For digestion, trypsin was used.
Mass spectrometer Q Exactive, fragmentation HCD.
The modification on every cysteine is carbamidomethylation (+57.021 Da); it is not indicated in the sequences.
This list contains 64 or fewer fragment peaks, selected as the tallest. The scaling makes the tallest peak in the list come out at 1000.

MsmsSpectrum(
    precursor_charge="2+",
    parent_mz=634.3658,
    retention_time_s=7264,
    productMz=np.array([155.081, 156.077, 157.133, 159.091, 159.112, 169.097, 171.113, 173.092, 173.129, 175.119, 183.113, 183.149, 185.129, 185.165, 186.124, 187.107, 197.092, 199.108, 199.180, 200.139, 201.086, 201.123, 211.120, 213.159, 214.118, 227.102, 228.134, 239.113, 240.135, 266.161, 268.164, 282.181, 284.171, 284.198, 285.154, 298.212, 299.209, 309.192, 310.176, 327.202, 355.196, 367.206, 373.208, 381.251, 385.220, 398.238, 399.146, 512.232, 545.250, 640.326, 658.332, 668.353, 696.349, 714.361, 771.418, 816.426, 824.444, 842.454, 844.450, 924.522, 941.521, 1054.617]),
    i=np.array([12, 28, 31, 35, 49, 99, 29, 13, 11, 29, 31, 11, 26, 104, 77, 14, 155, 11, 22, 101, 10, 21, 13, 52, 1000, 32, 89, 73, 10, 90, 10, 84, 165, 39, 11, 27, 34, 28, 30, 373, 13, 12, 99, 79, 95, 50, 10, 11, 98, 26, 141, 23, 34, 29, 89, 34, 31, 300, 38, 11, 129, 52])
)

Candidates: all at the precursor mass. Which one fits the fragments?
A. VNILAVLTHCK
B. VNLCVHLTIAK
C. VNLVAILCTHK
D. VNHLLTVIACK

(C)

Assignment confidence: firm, 99%
Peaks accounted for: y2 = 284.171; y3 = 385.220; y4 = 545.250; y5 = 658.332; y6 = 771.418; y7 = 842.454; y8 = 941.521; y9 = 1054.617; b2 = 214.118; b3 = 327.202; y2-H2O = 266.161; y3-H2O = 367.206; y5-H2O = 640.326; y7-H2O = 824.444; b2-NH3 = 197.092; b3-H2O = 309.192; b3-NH3 = 310.176; a2 = 186.124; a3 = 299.209; internal AI-CO = 157.133; internal VA = 171.113; internal AI = 185.129; internal LV-CO = 185.165; internal NL-CO = 200.139; internal TH-CO = 211.120; internal LV = 213.159; internal NL = 228.134; internal TH = 239.113; internal LVA = 284.198; internal AIL = 298.212; internal NLVA = 398.238; internal CTH = 399.146; internal LCTH = 512.232